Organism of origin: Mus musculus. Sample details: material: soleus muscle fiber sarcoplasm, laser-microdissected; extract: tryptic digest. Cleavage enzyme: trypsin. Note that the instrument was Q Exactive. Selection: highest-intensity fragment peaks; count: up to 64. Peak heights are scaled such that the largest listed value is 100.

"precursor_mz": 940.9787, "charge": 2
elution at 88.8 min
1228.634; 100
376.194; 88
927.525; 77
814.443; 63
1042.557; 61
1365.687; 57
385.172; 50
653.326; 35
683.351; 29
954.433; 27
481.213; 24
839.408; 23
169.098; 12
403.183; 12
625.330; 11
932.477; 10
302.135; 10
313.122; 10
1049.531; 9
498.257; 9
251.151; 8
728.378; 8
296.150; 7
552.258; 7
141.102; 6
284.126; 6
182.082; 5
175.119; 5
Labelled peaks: y1 +R 175.12, y4 +GGS 376.19, y8 814.44, y9 +L 927.53, y10 +D 1042.56, y11 +W 1228.63, y12 +H 1365.69, y12^2 683.35, b3 +DSV 302.14, b4 +T 403.18, b6 +LH 653.33, b7 +W 839.41, b8 +D 954.43, b3-H2O 284.13, b4-H2O 385.17, b5-H2O 498.26, a6 625.33, LH internal 251.15, LHWD internal 552.26
Top hit: DSVTLHWDLPLIDGGSR (99%)
Precursor mass error: +0.0 ppm | Share of listed intensity explained: 88% | Protein's organism: Mus musculus | Stretches of unproven order: D1-V3, P10-D13, G14-S16